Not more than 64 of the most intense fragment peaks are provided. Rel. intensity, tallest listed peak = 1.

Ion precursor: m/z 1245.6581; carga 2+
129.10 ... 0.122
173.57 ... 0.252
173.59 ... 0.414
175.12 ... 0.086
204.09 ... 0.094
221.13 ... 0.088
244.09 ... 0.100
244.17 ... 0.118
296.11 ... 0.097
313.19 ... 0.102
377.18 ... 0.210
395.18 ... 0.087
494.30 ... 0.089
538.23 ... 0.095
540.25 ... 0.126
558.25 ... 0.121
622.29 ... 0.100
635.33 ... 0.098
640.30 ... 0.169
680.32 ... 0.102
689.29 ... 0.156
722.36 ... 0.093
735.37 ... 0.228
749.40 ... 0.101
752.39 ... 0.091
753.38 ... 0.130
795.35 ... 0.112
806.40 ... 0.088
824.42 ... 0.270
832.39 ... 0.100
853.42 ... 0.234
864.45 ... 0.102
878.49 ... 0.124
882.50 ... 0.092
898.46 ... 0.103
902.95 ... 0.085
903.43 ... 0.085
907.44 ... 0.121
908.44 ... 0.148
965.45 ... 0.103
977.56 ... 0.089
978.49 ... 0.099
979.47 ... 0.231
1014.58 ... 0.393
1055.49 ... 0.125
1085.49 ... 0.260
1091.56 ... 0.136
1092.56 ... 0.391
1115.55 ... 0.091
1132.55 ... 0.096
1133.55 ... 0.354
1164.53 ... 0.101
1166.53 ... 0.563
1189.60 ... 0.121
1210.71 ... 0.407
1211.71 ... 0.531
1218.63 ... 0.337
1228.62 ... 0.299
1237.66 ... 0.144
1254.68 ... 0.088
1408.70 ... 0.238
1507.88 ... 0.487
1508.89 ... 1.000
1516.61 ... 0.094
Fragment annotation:
129.10	y1-H2O
221.13	a2
377.18	b3
540.25	b4
965.45	b8-H2O
1014.58	y9
1210.71	y11
1211.71	y11 isotope
1507.88	y14
Best match: TFQYQDSLPSLPVPALEESLKK (possible)

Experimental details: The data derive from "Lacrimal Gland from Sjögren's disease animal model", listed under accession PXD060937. Biological source: Mus musculus. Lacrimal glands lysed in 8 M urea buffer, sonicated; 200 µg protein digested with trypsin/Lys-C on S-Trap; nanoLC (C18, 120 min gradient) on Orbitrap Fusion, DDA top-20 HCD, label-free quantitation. Sample details: material: lacrimal gland; strain: NOR/LtJ (NOD-derived); health: Sjögren's disease model (dry eye); time: 38 weeks of age; extract: urea lysate, S-Trap tryptic digest. Digestion enzyme: trypsin. Fragmentation: HCD; instrument: Orbitrap Fusion ETD.